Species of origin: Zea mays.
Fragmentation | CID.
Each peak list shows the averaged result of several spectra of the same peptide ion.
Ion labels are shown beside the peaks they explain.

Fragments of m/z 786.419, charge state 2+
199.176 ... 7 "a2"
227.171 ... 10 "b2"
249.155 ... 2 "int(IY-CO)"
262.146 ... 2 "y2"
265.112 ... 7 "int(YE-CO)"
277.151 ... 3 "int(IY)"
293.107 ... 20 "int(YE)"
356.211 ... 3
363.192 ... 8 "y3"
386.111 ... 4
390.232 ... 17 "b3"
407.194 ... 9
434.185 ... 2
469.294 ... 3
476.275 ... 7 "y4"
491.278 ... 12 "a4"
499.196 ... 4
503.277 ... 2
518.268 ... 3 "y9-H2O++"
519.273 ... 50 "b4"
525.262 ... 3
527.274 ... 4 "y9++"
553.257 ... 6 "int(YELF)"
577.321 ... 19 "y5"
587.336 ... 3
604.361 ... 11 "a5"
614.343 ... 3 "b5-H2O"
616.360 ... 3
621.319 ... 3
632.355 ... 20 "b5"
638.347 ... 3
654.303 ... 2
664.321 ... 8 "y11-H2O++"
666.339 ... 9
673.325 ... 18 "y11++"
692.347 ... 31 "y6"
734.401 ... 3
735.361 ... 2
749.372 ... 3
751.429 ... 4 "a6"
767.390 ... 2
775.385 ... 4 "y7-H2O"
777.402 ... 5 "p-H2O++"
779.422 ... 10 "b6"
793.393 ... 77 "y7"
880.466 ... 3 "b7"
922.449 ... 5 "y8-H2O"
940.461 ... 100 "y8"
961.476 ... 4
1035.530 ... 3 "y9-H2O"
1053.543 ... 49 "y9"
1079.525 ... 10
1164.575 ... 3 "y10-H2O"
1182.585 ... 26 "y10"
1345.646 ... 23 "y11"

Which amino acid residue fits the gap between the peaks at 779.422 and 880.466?
The interval measures 101.044 and matches threonine (T), residue mass 101.048.

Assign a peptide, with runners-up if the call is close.
LIYELFTDTLTSR (99%)

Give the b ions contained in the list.
b2, b3, b4, b5, b6 and b7.

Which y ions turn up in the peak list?
y2, y3, y4, y5, y6, y7, y8, y9, y10 and y11.

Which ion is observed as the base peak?
The peak at m/z 940.461 belongs to y8, i.e. the last 8 residues (FTDTLTSR), charge 1+.

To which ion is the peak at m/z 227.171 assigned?
m/z 227.171 = b2; the first 2 residues (LI), charge 1+.